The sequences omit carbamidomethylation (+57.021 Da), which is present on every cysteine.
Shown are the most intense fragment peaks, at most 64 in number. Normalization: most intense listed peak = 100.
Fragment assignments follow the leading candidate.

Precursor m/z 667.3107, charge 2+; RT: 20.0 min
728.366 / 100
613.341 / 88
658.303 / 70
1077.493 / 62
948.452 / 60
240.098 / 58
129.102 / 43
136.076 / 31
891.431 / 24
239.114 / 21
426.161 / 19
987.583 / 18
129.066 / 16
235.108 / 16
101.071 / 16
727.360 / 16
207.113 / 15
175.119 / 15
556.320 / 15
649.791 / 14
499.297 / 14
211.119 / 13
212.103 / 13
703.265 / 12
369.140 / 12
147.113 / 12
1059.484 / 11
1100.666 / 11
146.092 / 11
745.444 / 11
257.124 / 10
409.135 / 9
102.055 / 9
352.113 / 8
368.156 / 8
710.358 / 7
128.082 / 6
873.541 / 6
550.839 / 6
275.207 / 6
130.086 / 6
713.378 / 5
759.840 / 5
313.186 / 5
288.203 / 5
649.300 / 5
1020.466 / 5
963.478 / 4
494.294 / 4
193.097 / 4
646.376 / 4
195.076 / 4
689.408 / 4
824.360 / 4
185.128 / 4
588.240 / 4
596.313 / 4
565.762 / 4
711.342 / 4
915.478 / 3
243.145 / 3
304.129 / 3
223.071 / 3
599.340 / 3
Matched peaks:
* 728.366 = y7
* 613.341 = y6
* 658.303 = precursor-H2O 2+
* 1077.493 = y10
* 948.452 = y9
* 240.098 = b2-NH3
* 136.076 = imm Y
* 891.431 = y8
* 239.114 = b2-H2O
* 426.161 = b4-NH3
* 101.071 = a1
* 175.119 = y1
* 556.320 = y5
* 499.297 = y4
* 212.103 = int. PN
* 703.265 = b6-H2O
* 369.140 = b3-NH3
* 1059.484 = y10-H2O
* 257.124 = b2
* 102.055 = imm E
* 368.156 = b3-H2O
* 710.358 = y7-H2O
* 288.203 = y2
* 588.240 = b5-H2O
* 596.313 = y6-NH3
* 711.342 = y7-NH3
Candidate sequences: {"QQEGYDGGPNLR": "99%"}
Molecular formula: C55H84N18O21
Precursor mass error: +0.8 ppm
Share of listed intensity explained: 68%
Backbone bonds with an ion: 9 of 11
Source protein: Leiomodin-2 (LMOD2, Q6P5Q4)
Organism: Homo sapiens
Observed mass: 1332.607 Da
Order taken from the database: P9-N10
Probable co-eluting peptide: AYINKVEELKK (2+), giving y1 147.113, b2 235.108, y2 275.207, y5 646.376, y6 745.444, y7 873.541, y8 987.583, y9 1100.666

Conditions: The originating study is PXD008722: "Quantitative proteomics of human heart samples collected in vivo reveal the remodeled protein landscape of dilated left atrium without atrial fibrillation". Species of origin: Homo sapiens. The peptides come from proteins digested with trypsin. The peptide ions were fragmented by HCD; the mass spectrometer was Q Exactive.